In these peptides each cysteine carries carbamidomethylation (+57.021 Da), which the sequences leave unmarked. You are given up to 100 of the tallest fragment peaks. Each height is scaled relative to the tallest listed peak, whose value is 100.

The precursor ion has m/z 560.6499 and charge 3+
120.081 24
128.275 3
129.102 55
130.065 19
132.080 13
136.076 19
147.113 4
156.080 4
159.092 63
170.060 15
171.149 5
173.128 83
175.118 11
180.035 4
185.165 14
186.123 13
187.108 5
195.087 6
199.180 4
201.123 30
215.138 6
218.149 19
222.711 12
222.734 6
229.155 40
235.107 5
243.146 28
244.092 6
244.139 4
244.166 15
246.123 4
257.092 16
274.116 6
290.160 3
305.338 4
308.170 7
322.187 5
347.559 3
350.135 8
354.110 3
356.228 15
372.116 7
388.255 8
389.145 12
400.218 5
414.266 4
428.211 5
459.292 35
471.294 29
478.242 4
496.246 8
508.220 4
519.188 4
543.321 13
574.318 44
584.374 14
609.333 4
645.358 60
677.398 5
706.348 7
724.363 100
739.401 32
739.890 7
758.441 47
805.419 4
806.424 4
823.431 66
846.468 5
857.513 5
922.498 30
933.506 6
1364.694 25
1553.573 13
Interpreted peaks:
147.113,y1 +K
218.149,y2 +A
388.255,y4 +GI
459.292,y5 +A
574.318,y6 +N(+0.98)
645.358,y7 +A
758.441,y8 +I
857.513,y9 +V
195.087,b2 +HG
308.170,b3 +I
496.246,b5 +TS
609.333,b6 +L
724.363,b7 +D
823.431,b8 +V
922.498,b9 +V
129.102,y1-H2O
201.123,y2-NH3
290.160,b3-H2O
478.242,b5-H2O
706.348,b7-H2O
805.419,b8-H2O
244.092,int(N(+0.98)AG)
806.424,b8-H2O isotope
Rank 1: HGITSLDVVIAN(+0.98)AGIAK (99%)
Modified residues: deamidation on N12
Elemental formula: C74H126N20O24
Cleavages seen: 13 of 16
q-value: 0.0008
Residues whose order the peaks leave open: H1-G2, T4-S5, G14-I15

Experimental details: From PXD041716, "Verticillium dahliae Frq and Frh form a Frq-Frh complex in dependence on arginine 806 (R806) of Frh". Sample origin: Verticillium dahliae JR2. Sample conditions: strain: JR2; material: mycelium; medium: simulated xylem medium; time: 2 days; extract: GFP pull-down eluate. Protease for the digest: trypsin. The data come from Q Exactive HF. These are deconvoluted peaks, so an ion of higher charge, the precursor included, can appear at its 1+ m/z.